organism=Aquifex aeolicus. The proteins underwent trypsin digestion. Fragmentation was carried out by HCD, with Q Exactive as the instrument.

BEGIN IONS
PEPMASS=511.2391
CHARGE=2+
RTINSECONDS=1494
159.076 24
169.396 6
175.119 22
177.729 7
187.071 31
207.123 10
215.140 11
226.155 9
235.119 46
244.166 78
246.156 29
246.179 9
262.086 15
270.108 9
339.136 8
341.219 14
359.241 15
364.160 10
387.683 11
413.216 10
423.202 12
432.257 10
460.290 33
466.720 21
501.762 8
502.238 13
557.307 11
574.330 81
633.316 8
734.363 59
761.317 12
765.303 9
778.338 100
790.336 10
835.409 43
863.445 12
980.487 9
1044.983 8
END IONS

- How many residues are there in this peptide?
  Its length is 9 residues.

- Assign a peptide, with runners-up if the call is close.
  ADTC[Carbamidomethyl]NTLAR [0.99]

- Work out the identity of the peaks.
  a2 (159.076) | y1 (175.119) | b2 (187.071) | int. TL (215.140) | y2 (246.156) | int. TC[Carbamidomethyl] (262.086) | b3-H2O (270.108) | y3 (359.241) | y4 (460.290) | y8-H2O++ (466.720) | p-H2O++ (502.238) | y5-NH3 (557.307) | y5 (574.330) | y6 (734.363) | y7 (835.409)

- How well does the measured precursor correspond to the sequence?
  Theoretical m/z 511.2402; mass error -2.1 ppm.